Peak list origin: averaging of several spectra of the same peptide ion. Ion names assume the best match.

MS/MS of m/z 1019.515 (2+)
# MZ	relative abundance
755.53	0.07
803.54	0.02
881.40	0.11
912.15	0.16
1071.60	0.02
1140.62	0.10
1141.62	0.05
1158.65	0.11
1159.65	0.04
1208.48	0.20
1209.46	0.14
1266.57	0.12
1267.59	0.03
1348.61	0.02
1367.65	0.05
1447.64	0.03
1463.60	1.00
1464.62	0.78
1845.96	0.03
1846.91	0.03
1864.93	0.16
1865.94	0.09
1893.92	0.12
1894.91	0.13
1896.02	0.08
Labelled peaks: {"1208.48": "y11", "1463.60": "y14 +PTG", "912.15": "y16(2+) +SK[iTRAQ4plex]", "1071.60": "b9", "1158.65": "b10 +S", "1348.61": "y13-18", "755.53": "b5-18", "1140.62": "b10-18", "1845.96": "b16-18", "1159.65": "b10 13C", "1209.46": "y11 13C", "1464.62": "y14 13C"}
Likeliest peptide: [iTRAQ4plex]-ASK[iTRAQ4plex]PTGPSGSPWYGSDR, 90%

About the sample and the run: The sample under study is from Arabidopsis thaliana. The data were collected using CID fragmentation. Expect fragment mass errors of up to 0.5 m/z.